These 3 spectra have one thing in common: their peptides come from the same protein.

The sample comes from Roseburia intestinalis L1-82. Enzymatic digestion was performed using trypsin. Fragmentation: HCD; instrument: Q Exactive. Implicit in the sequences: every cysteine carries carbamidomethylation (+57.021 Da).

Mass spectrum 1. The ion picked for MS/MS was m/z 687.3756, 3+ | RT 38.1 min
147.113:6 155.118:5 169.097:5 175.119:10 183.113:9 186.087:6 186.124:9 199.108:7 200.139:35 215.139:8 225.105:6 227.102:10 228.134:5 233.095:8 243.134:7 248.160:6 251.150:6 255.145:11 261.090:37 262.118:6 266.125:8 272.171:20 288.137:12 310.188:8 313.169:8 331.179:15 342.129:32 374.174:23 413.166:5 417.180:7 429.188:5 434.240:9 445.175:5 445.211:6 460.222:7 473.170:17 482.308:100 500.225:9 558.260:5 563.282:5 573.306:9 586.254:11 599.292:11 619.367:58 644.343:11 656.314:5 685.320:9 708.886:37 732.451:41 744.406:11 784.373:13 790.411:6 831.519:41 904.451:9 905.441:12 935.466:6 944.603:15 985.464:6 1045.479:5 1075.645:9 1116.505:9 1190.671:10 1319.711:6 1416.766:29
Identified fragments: 175.119: y1+ | 272.171: y2+ | 482.308: y4+ | 619.367: y5+ | 310.188: y5++ | 732.451: y6+ | 831.519: y7+ | 944.603: y8+ | 1075.645: y9+ | 1190.671: y10+ | 1319.711: y11+ | 1416.766: y12+ | 708.886: y12++ | 744.406: y13++ | 200.139: b2+ | 331.179: b3+ | 460.222: b4+ | 573.306: b5+ | 644.343: b6+ | 985.464: b9+ | 1116.505: b10+ | 255.145: y2-NH3+ | 183.113: b2-NH3+ | 313.169: b3-H2O+ | 656.314: b12-NH3++ | 169.097: internal AP | 199.108: internal PE-CO | 215.139: internal EL-CO | 227.102: internal PE | 233.095: internal ME-CO | 243.134: internal EL | 251.150: internal LH | 261.090: internal ME | 342.129: internal PED | 374.174: internal MEL | 413.166: internal APED | 445.211: internal MELA | 473.170: internal PEDM | 586.254: internal PEDMI | 685.320: internal PEDMIV
Candidate sequences:
1) AKMELAPEDMIVLHPLPR [confident, 99%]
Further peaks fit a co-eluting peptide: AGHYAVGQFNINNLEWTK (3+), giving 147.113: y1+ | 248.160: y2+ | 266.125: b3+ | 429.188: b4+ | 434.240: y3+ | 500.225: b5+ | 563.282: y4+ | 599.292: b6+ | 784.373: b8+ | 790.411: y6+ | 904.451: y7+ | 1045.479: b10+

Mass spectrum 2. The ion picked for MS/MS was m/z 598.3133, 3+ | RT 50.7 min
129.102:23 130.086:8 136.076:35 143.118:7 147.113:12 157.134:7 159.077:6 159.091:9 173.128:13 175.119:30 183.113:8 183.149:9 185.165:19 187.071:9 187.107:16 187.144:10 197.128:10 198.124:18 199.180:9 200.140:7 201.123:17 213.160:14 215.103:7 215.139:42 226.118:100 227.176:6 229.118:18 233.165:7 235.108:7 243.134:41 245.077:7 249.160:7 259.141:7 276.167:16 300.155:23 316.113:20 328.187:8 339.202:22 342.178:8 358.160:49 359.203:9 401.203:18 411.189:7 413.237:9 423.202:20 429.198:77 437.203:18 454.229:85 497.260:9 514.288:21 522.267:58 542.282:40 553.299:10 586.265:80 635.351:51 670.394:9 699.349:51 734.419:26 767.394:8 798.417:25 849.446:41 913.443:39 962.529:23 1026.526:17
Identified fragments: 175.119: y1+ | 276.167: y2+ | 423.202: y3+ | 586.265: y4+ | 699.349: y5+ | 798.417: y6+ | 913.443: y7+ | 1026.526: y8+ | 243.134: b2+ | 358.160: b3+ | 429.198: b4+ | 542.282: b5+ | 767.394: b7+ | 259.141: y2-NH3+ | 359.203: y3-CH4SO+ | 522.267: y4-CH4SO+ | 635.351: y5-CH4SO+ | 734.419: y6-CH4SO+ | 849.446: y7-CH4SO+ | 962.529: y8-CH4SO+ | 411.189: b4-H2O+ | 215.139: a2+ | 401.203: a4+ | 514.288: a5+ | 159.077: internal DA-CO | 185.165: internal VL-CO | 187.071: internal DA | 187.107: internal DV-CO | 198.124: internal PQ-CO | 201.123: internal LD-CO | 213.160: internal VL | 215.103: internal DV | 226.118: internal PQ | 229.118: internal LD | 245.077: internal ED | 300.155: internal DAI | 316.113: internal EDA | 328.187: internal LDV | 339.202: internal IPQ | 454.229: internal PQLD | 553.299: internal PQLDV | 136.076: Imm-Y
Candidate sequences:
1) LEDAIPQLDVLYM(+15.99)TR [confident, 99%]

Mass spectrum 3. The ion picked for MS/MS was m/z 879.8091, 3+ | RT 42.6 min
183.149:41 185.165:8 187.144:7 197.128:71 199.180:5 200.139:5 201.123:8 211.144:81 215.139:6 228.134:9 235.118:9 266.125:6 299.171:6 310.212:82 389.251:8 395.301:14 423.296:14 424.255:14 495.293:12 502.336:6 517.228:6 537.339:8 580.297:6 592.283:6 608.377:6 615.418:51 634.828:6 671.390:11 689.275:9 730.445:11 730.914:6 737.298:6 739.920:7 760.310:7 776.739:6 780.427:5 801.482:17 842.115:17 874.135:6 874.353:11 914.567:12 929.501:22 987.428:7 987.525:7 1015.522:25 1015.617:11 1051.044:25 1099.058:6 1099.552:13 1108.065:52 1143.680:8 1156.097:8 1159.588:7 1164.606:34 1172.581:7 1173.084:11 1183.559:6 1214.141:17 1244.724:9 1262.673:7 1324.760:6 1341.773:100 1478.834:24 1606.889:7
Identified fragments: 389.251: y3+ | 502.336: y4+ | 615.418: y5+ | 730.445: y6+ | 801.482: y7+ | 914.567: y8+ | 1015.617: y9+ | 1143.680: y10+ | 1244.724: y11+ | 1341.773: y12+ | 671.390: y12++ | 1478.834: y13+ | 739.920: y13++ | 1606.889: y14+ | 929.501: y17++ | 1015.522: y19++ | 1051.044: y20++ | 1108.065: y21++ | 1164.606: y22++ | 776.739: y22+++ | 1214.141: y23++ | 1262.673: y24++ | 842.115: y24+++ | 211.144: b2+ | 310.212: b3+ | 423.296: b4+ | 537.339: b5+ | 608.377: b6+ | 780.427: b8+ | 1159.588: b12+ | 580.297: b12++ | 730.914: y13-H2O++ | 1099.058: y21-H2O++ | 1099.552: y21-NH3++ | 1156.097: y22-NH3++ | 183.149: a2+ | 395.301: a4+ | 874.135: precursor-NH3+++ | 187.144: internal TL-CO | 197.128: internal PV | 200.139: internal IN-CO | 215.139: internal TL | 228.134: internal IN | 235.118: internal HP | 266.125: internal HQ | 299.171: internal INA | 424.255: internal PVIN | 495.293: internal PVINA
Candidate sequences:
1) IPVINAGDGGHQHPTQTLADLLTIR [confident, 99%]

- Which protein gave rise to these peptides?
  Aspartate carbamoyltransferase (pyrB, A0AAQ2UB41).

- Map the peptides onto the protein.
  IPVINAGDGGHQHPTQTLADLLTIR (117-141), LEDAIPQLDVLYMTR (211-225), AKMELAPEDMIVLHPLPR (249-266).

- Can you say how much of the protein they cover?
  58 of 306 residues, which is 19%.